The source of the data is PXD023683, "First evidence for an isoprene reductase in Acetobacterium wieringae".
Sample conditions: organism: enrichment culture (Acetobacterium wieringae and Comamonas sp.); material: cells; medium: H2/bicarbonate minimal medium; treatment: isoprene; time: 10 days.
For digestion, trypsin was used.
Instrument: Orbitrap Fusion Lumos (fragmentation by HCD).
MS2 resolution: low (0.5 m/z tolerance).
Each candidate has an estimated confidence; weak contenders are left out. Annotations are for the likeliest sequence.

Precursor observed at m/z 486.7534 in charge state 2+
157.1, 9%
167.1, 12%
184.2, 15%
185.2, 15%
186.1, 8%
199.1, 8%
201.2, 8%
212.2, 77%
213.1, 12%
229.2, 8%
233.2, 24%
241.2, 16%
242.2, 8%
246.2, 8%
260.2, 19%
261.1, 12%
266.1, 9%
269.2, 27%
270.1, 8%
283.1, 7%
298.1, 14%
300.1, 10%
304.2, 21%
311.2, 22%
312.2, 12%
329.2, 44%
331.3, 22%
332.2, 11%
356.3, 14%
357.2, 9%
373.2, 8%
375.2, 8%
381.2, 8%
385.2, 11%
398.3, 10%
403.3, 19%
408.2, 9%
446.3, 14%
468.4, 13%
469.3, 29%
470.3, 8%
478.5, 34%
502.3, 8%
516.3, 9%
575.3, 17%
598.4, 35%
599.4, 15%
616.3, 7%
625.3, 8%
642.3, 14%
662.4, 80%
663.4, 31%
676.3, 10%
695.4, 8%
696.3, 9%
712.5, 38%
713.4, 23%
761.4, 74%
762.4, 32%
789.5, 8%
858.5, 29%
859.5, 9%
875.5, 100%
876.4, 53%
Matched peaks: 260.2 (y2 +LK), 331.3 (y3 +A), 446.3 (y4 +D), 575.3 (y5 +E), 662.4 (y6 +S), 761.4 (y7 +V), 875.5 (y8 +N), 212.2 (b2 +PN), 311.2 (b3 +V), 398.3 (b4 +S), 642.3 (b6 +ED), 858.5 (y8-17), 625.3 (b6-17), 695.4 (b7-18), 696.3 (b7-17), 184.2 (a2), 283.1 (a3), 381.2 (b4-17 or y7^2), 663.4 (y6 iso1), 762.4 (y7 iso1), 859.5 (y8-17 iso1), 876.4 (y8 iso1)
Likeliest peptide: PNVSEDALK
Probability correct: 0.99
Mods: none
Calculated mass: 971.4924 Da
Error: -0.1 ppm
Share of listed intensity explained: 52%
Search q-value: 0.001
Neutral mass: 971.492 Da
Order not shown by the fragments: L8-K9